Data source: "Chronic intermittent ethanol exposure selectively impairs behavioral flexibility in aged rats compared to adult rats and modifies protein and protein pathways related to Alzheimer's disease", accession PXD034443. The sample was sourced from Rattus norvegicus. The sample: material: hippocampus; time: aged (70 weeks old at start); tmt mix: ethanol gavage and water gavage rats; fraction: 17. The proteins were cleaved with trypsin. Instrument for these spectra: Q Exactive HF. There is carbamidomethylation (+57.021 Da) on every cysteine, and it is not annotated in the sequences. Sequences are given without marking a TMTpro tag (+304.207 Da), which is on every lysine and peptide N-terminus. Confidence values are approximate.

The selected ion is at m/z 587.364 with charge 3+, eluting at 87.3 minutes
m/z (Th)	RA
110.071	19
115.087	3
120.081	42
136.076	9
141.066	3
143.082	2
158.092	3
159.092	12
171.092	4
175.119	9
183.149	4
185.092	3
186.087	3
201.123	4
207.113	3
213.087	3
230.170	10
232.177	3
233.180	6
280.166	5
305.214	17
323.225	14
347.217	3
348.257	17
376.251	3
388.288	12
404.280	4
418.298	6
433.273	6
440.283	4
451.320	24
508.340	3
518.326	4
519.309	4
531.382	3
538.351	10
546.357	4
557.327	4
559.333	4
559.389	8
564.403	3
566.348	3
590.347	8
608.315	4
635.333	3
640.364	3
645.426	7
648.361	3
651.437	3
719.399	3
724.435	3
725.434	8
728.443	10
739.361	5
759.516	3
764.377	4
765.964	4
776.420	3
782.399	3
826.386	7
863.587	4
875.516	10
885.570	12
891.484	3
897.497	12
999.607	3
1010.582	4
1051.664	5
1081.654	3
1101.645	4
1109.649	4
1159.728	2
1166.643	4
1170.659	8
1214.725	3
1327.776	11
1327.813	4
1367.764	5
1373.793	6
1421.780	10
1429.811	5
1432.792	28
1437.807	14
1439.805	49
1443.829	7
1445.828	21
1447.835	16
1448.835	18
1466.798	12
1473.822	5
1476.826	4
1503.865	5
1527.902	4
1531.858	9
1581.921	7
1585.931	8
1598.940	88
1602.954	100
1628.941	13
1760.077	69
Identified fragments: 451.320 y1 +K | 538.351 y2 +S | 651.437 y3 +I | 863.587 y5 +LV | 1101.645 y7 +TD[Cation:Na] | 1214.725 y8 +I | 1327.813 y9 +L | 433.273 b1 +Q | 546.357 b2 +L | 897.497 b5 +ITD[Cation:Na] | 1010.582 b6 +L | 1109.649 b7 +V | 1081.654 a7 | 1760.077 precursor | 305.214 cleaved tag
Plausible peptides:
* QLITDLVISK + a sodium ion in place of a proton (+21.982 Da) (site open) (prob. 0.40)
* something else (prob. 0.60)